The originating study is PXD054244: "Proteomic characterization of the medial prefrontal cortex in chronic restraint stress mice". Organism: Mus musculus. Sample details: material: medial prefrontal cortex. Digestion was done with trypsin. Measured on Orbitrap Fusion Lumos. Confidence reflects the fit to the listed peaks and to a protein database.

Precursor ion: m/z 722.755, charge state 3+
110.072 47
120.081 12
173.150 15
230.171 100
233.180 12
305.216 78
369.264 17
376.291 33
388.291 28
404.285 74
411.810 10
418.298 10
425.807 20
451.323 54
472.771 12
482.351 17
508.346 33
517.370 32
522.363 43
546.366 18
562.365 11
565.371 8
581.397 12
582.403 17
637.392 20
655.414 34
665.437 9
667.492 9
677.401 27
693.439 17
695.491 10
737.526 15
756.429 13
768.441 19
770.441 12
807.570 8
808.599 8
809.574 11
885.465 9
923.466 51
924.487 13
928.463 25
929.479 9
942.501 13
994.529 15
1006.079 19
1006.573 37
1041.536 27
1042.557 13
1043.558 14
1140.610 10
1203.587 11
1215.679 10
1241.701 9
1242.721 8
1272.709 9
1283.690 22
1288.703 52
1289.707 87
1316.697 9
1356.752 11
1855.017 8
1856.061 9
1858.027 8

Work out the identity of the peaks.
y1 +K[TMTpro]	451.323
y2 +G	508.346
y3 +F	655.414
y4 +D	770.441
y5 +D	885.465
y6 +G	942.501
y8 +C[Carbamidomethyl]T	1203.587
b1 +[TMTpro]-K[TMTpro]	737.526
b1(2+)	369.264
b2(2+) +L	425.807
b3(2+) +L	482.351
b4(2+) +C[Carbamidomethyl]	562.365
b8(2+)	756.429
y6-H2O	924.487
imm. F	120.081
intact tag	305.216

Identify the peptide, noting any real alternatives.
- [TMTpro]-K[TMTpro]LLC[Carbamidomethyl]TGDDFGK[TMTpro] - near certain
Probably co-isolated: [TMTpro]-VLC[Carbamidomethyl]MDAK[TMTpro], charge 2, m/z 722.91; its peaks: b2 517.370, y2 522.363, y3 637.392, b3 677.401, b5 923.466, y5 928.463